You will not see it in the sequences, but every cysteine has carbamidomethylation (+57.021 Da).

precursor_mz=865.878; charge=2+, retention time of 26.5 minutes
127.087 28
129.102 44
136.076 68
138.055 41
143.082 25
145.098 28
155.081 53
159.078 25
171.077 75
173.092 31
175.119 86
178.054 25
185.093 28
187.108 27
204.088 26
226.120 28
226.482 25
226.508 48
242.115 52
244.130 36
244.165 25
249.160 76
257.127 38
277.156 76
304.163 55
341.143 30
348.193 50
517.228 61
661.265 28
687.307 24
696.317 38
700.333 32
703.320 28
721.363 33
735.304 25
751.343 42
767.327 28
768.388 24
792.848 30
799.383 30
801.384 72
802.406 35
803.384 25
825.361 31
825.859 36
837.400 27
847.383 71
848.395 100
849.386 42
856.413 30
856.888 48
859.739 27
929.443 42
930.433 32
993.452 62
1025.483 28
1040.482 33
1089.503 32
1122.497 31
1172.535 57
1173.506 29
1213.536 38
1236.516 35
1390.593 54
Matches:
#1 LYAM[Oxidation]NEQNM[Oxidation]NSVER [firm, 99%]
Modifications: oxidation on M4 and oxidation on M9 | Formula: C69H111N21O27S2 | Share of listed intensity explained: 30% | Backbone bonds with an ion: 7 of 13 | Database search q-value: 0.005 | Protein: Transporter of the ATP-binding cassette (ABC) (YBT1, A0ABP0BUM0) | Stretches of unproven order: L1-Y2, M4-N5, Q7-N8, M9-V12
Labelled peaks:
127.087 28 none
129.102 44 none
136.076 68 Y immonium
138.055 41 none
143.082 25 none
145.098 28 none
155.081 53 none
159.078 25 none
171.077 75 none
173.092 31 none
175.119 86 y1
178.054 25 none
185.093 28 none
187.108 27 none
204.088 26 none
226.120 28 none
226.482 25 none
226.508 48 none
242.115 52 none
244.130 36 none
244.165 25 none
249.160 76 a2
257.127 38 none
277.156 76 b2
304.163 55 y2
341.143 30 none
348.193 50 b3
517.228 61 none
661.265 28 none
687.307 24 none
696.317 38 none
700.333 32 none
703.320 28 none
721.363 33 none
735.304 25 none
751.343 42 y6
767.327 28 none
768.388 24 none
792.848 30 none
799.383 30 none
801.384 72 y7-CH4SO
802.406 35 none
803.384 25 none
825.361 31 none
825.859 36 none
837.400 27 none
847.383 71 y7-H2O
848.395 100 none
849.386 42 none
856.413 30 none
856.888 48 none
859.739 27 none
929.443 42 y8-CH4SO
930.433 32 none
993.452 62 y8
1025.483 28 none
1040.482 33 none
1089.503 32 none
1122.497 31 y9
1172.535 57 y10-CH4SO
1173.506 29 none
1213.536 38 none
1236.516 35 none
1390.593 54 none

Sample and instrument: This sample is of Sporothrix sp. origin. EVs lyophilized, bead-lysed in 8 M urea, reduced (DTT), alkylated (iodoacetamide), trypsin-digested, stage-tip desalted; nanoLC C18 90-min gradient on Orbitrap Exploris 480, DDA with HCD. Protease: trypsin. Fragmentation was carried out by HCD, with Orbitrap Exploris 480 as the instrument.